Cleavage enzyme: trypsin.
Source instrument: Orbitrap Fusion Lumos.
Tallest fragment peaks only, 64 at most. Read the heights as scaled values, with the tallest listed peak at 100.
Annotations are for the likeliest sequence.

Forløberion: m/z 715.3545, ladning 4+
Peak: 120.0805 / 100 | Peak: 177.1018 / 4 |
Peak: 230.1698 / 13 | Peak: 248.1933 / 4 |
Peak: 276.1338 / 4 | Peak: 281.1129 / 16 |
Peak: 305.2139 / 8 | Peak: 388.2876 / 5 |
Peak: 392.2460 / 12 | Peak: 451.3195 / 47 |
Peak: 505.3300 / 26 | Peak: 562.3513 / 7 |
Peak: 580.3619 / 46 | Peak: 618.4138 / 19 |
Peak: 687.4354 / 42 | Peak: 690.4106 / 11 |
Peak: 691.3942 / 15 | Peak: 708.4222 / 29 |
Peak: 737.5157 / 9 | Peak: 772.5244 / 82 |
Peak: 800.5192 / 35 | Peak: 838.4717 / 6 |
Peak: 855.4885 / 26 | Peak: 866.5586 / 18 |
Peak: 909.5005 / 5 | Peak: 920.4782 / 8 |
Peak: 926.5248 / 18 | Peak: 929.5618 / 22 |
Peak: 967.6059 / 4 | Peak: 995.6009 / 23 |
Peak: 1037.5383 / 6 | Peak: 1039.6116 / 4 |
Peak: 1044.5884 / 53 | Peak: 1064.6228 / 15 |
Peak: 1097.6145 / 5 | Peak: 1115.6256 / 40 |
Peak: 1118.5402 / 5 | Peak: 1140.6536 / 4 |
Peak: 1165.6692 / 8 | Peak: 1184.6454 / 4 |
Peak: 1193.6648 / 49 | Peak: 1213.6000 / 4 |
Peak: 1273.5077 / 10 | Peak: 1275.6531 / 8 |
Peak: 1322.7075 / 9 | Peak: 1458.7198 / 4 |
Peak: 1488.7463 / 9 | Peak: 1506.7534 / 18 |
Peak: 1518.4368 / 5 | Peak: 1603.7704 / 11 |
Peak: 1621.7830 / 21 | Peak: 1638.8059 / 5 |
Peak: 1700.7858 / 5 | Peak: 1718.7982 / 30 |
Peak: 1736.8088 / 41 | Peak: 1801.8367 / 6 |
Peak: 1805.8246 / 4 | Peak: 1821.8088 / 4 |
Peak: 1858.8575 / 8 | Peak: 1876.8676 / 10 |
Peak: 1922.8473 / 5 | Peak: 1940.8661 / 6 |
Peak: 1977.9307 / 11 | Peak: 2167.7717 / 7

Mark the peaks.
m/z 120.08: imm(F)
m/z 276.13: int(FQ)
m/z 305.21: whole tag
m/z 392.25: b_1
m/z 451.32: y_1
m/z 505.33: b_2
m/z 562.35: y_2-H2O
m/z 580.36: y_2
m/z 618.41: b_3
m/z 687.44: b_4-H3PO4
m/z 690.41: y_3-H2O
m/z 691.39: y_3-NH3
m/z 708.42: y_3
m/z 800.52: b_5-H3PO4
m/z 855.49: y_4
m/z 909.50: y_5-NH3
m/z 926.52: y_5
m/z 929.56: b_6-H3PO4
m/z 1039.61: y_6
m/z 1044.59: b_7-H3PO4
m/z 1115.63: b_8-H3PO4
m/z 1140.65: y_7
m/z 1213.60: b_8
m/z 1275.65: b_9-H3PO4

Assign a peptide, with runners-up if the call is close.
[+304.2071]-SLIS[+79.9663]IEDAC[+57.0215]GC[+57.0215]GATLAFQEK[+304.2071] [99%]

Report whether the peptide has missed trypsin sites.
There are none.

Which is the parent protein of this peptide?
Matrilin-3 (Matn3, O35701), residues 433 to 452.